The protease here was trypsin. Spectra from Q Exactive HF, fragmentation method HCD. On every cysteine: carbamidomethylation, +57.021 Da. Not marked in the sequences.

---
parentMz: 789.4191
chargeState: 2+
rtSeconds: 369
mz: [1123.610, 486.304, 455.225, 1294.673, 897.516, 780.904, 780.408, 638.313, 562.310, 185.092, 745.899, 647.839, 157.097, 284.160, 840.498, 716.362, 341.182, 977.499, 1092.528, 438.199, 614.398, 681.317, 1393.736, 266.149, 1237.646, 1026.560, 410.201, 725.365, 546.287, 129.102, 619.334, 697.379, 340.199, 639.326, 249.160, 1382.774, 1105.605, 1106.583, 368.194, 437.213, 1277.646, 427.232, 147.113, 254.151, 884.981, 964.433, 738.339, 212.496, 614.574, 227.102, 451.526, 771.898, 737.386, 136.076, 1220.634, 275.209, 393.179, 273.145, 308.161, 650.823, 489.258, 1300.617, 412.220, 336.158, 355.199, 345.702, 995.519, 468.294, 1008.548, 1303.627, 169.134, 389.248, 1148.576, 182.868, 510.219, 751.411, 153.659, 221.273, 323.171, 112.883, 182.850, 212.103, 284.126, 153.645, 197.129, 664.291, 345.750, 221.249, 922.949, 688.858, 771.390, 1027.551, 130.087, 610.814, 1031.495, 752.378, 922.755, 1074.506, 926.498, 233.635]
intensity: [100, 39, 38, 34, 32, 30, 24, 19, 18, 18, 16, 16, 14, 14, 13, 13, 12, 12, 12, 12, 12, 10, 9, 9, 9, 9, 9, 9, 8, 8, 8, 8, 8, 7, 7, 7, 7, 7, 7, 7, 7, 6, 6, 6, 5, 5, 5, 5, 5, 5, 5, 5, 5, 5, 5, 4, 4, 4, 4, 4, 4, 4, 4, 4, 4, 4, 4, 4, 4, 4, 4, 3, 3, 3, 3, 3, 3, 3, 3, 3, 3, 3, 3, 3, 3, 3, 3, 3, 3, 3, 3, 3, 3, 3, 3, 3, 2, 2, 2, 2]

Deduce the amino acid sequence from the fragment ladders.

The precursor m/z of 789.4191 at charge 2+ translates to a neutral mass of 1576.824 Da.

y ions, from the C-terminus, starting at water plus a proton (19.018):
y1 147.113: +128.095 = K
y2 275.209: +128.096 = K
y3 389.248: +114.039 = N
y4 486.304: +97.056 = P
y5 614.398: +128.094 = K
y7 840.498: +226.100 = a mass that would fit E + P
y8 897.516: +57.018 = G
y9 1026.560: +129.044 = E
y10 1123.610: +97.050 = P
y11 1237.646: +114.036 = N
y12 1294.673: +57.027 = G
y13 1393.736: +99.063 = V
Delta (MH+ - last y): 184.09 = a mass that would fit P + S

Start at 1.007 (a proton) and follow the b series from the N-terminus:
b2 185.092: +184.085 = a mass that would fit P + S
b3 284.160: +99.068 = V
b4 341.182: +57.022 = G
b5 455.225: +114.043 = N
b7 681.317: +226.092 = a mass that would fit E + P
b8 738.339: +57.022 = G
b10 964.433: +226.094 = a mass that would fit E + P
b11 1092.528: +128.095 = K
b13 1303.627: +211.099 = a mass that would fit N + P
From the last b ion to the whole peptide (MH+, less water): 256.19 = a mass that would fit K + K

What the steps support is <gap 184.085>VGNPEG<gap 226.094>KPNKK; they leave the rest open.

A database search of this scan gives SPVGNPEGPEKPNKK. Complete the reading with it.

184.085 = SP (calculated 184.085)
226.094 = PE (calculated 226.095)
Whole peptide: calculated 1576.821 Da, measured 1576.824.

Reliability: firm
Fragment annotation: y_1-H2O 129.102, y_1-NH3 130.087, y_1 147.113, a_2 157.097, internal-PV-CO 169.134, b_2 185.092, internal-PV 197.129, internal-NP 212.103, internal-PE 227.102, internal-PVG 254.151, b_3-H2O 266.149, y_2 275.209, internal-PEG 284.126, b_3 284.160, b_4-H2O 323.171, internal-KPN 340.199, b_4 341.182, internal-PEK 355.199, internal-PVGN 368.194, y_3 389.248, internal-GPEK 412.220, a_5 427.232, b_5-H2O 437.213, b_5-NH3 438.199, b_5 455.225, y_4-H2O 468.294, y_4 486.304, internal-PEGPE 510.219, y_10(2+) 562.310, y_11-NH3(2+) 610.814, y_5 614.398, y_11(2+) 619.334, internal-PEGPEK 638.313, y_12-NH3(2+) 639.326, y_12(2+) 647.839, b_7-NH3 664.291, b_7 681.317, y_13-NH3(2+) 688.858, y_13(2+) 697.379, b_14(2+) 716.362, y_14-NH3(2+) 737.386, b_8 738.339, y_14(2+) 745.899, precursor-H2O(2+) 780.408, precursor-NH3(2+) 780.904, y_7 840.498, y_8 897.516, b_10 964.433, y_9-H2O 1008.548, y_9 1026.560, b_11-H2O 1074.506, b_11 1092.528, y_10-H2O 1105.605, y_10-NH3 1106.583, y_10 1123.610, y_11-NH3 1220.634, y_11 1237.646, y_12-NH3 1277.646, y_12 1294.673, b_13 1303.627, y_13 1393.736